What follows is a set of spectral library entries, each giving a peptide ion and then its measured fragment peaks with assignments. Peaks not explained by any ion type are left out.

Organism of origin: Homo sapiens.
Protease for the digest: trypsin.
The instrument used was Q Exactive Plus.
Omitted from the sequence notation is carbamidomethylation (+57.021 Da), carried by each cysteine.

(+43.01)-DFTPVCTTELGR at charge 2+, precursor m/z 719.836
120.081 <49> "imm. F"
133.043 <1> "imm. C(cam)"
159.041 <1> "b1"
169.133 <16> "internal PV-CO"
171.113 <2> "internal LG"
175.119 <8> "y1"
197.129 <9> "internal PV"
221.129 <7> "internal FT-CO"
232.139 <5> "y2"
249.123 <1> "internal FT"
306.108 <19> "b2"
345.224 <2> "y3"
357.160 <3> "internal PVC"
361.150 <4> "internal VCT"
389.143 <2> "b3-H2O"
407.156 <3> "b3"
516.762 <14> "y9^2"
676.362 <13> "y6"
836.393 <44> "y7"
935.456 <14> "y8"
1032.512 <100> "y9"
P(correct): 85%